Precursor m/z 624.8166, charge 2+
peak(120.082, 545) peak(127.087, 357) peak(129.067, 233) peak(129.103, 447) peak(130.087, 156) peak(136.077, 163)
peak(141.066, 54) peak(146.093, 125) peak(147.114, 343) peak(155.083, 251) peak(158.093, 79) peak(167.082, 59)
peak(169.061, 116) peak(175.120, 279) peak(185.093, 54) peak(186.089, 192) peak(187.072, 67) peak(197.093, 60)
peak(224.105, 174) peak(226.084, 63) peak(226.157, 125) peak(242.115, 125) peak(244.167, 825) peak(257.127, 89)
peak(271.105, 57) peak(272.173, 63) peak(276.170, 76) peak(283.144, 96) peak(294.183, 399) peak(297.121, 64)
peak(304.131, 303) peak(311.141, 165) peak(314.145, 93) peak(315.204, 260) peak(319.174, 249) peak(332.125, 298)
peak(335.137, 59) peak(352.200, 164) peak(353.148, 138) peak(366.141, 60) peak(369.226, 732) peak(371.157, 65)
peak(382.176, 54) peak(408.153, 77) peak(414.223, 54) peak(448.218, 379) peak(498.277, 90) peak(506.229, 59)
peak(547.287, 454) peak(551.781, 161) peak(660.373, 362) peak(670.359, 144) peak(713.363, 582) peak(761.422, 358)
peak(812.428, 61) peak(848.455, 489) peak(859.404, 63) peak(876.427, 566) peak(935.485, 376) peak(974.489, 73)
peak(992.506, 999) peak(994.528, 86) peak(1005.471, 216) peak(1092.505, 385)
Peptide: AGQGSSTLVESGR, 99%
PTMs: none
Formula: C49H85N17O21
Mass error: +6.4 ppm
Intensity explained: 33%
Bonds covered: 10 of 12
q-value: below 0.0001
Precursor neutral mass: 1247.619 Da
Order taken from the database: A1-G2, S11-G12
Fragment ions: 175.12 y1, 319.17 y3, 448.22 y4, 547.29 y5, 660.37 y6, 761.42 y7, 848.46 y8, 935.49 y9, 992.51 y10, 129.07 b2, 257.13 b3, 314.15 b4, 158.09 y1-NH3, 974.49 y10-H2O, 551.78 y11-H2O 2+, 297.12 b4-NH3

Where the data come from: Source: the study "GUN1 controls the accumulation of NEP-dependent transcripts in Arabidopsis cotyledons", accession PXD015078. Sample from Arabidopsis thaliana. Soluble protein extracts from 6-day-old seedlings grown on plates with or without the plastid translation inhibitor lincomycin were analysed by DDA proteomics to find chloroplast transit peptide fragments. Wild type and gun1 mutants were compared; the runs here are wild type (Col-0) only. Enzyme: trypsin. The mass spectrometer used for acquisition was Q Exactive.